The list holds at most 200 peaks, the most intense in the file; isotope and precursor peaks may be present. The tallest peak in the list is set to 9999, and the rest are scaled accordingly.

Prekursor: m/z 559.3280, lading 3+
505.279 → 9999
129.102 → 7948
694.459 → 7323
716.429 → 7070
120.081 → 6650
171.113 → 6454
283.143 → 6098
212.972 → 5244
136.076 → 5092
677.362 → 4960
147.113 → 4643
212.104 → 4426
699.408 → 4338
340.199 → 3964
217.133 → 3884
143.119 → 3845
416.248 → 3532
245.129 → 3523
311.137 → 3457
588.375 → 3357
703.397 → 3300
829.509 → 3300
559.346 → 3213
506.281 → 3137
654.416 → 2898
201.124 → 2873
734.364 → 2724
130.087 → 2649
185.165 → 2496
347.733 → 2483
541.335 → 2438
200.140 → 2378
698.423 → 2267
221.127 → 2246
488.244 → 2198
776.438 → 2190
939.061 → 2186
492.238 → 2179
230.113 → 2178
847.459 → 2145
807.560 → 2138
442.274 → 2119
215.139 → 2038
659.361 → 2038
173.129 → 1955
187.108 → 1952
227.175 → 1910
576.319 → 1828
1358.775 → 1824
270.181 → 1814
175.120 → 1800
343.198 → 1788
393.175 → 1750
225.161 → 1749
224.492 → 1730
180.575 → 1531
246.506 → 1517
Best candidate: YTQVLELLQTQLVK, probability 99%
Mods: none
Error: +3.9 ppm
Backbone bonds with an ion: 7 of 13
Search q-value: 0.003
Protein: N-sulfoglucosamine sulfohydrolase (SGSH, E1BFX4)
Protein positions: 465-478
Taxon: Bos taurus
Stretches of unproven order: Y1-Q3, L5-E6, T10-V13
Annotation: 129.10 is y1-H2O, 130.09 is y1-NH3, 136.08 is immonium Y, 147.11 is y1, 343.20 is internal LQT, 393.18 is b3, 492.24 is b4, 588.38 is y5, 698.42 is y6-H2O, 699.41 is y6-NH3, 716.43 is y6, 734.36 is b6, 829.51 is y7, 847.46 is b7

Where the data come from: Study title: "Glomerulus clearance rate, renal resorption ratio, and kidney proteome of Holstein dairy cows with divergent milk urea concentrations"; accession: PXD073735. The sample analysed here came from Bos taurus. Recorded for this sample: strain: German Holstein; material: kidney cortex and medulla; medium: total mixed ration, 15% crude protein. Enzyme: trypsin. Tandem mass spectra were obtained on Q Exactive HF.